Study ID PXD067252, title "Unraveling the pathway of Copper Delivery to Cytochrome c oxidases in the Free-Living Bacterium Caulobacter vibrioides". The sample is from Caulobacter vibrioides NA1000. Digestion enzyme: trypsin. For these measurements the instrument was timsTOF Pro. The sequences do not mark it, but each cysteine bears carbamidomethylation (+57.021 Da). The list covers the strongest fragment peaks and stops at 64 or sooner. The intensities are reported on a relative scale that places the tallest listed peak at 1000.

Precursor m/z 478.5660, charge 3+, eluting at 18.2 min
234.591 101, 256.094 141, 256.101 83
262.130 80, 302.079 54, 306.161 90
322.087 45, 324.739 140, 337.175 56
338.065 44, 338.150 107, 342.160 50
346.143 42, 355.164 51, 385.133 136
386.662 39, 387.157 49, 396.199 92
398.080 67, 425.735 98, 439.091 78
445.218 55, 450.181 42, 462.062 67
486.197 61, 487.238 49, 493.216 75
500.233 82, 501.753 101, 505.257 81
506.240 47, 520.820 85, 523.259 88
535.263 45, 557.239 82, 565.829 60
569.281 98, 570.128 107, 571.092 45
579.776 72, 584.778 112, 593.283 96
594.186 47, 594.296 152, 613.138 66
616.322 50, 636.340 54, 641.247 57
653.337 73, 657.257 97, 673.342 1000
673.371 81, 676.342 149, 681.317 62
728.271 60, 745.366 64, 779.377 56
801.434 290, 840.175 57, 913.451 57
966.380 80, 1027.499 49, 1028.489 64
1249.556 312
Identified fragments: 306.161 [y2+] | 505.257 [y4+] | 673.342 [y6+] | 337.175 [y6++] | 801.434 [y7+] | 523.259 [y9++] | 1249.556 [y11+] | 913.451 [y8-NH3+] | 1027.499 [y9-H2O+] | 1028.489 [y9-NH3+] | 486.197 [b5-H2O+]
Peptide call: AIGM[+15.9949]DEKPAQAMR
Reliability: very high, 99%
Molecular formula: C58H100N18O20S2
Theoretical neutral mass: 1432.6803 Da
Precursor mass error: -2.9 ppm
Matched intensity: 35%
Backbone bonds with an ion: 6 of 12
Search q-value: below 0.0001
Taxon: Caulobacter vibrioides
Order not fixed by the main ion series: A1-I2, G3-M4, D5-E6, P8-A9, Q10-A11, M12-R13